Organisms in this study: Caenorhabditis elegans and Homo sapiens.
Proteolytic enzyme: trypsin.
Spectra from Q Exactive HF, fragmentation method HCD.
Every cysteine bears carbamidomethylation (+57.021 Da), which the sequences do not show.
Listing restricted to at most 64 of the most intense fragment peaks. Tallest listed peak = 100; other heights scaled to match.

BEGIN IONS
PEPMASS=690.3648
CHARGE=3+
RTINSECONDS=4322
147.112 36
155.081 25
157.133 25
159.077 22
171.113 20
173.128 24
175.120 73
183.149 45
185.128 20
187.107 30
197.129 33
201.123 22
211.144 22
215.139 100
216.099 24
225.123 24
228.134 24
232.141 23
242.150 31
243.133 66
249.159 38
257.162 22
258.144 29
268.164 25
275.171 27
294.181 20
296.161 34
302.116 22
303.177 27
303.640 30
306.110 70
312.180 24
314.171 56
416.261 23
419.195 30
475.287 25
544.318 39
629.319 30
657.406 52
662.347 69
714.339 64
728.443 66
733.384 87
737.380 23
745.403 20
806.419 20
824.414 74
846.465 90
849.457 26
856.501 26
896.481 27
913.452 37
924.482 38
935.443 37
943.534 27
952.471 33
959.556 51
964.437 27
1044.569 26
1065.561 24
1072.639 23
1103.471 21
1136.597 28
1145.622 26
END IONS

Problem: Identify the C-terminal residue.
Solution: That is arginine (R).

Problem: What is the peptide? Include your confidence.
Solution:
  GERELEPITTSQALQIAGR [highly likely, 90%]

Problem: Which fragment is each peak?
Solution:
175.120  y1
728.443  y7
714.339  b6
657.406  y6
544.318  y5
924.482  b8
242.150  internal IAG
943.534  y9
896.481  a8
303.177  y3
1145.622  y11
1044.569  y10
856.501  y8
416.261  y4
232.141  y2
159.077  a2

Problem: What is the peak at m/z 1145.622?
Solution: Peak m/z 1145.622 -> y11: the last 11 residues (TTSQALQIAGR), charge 1+.

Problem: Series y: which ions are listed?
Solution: y1, y2, y3, y4, y5, y6, y7, y8, y9, y10 and y11.

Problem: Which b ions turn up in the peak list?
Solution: b6 and b8.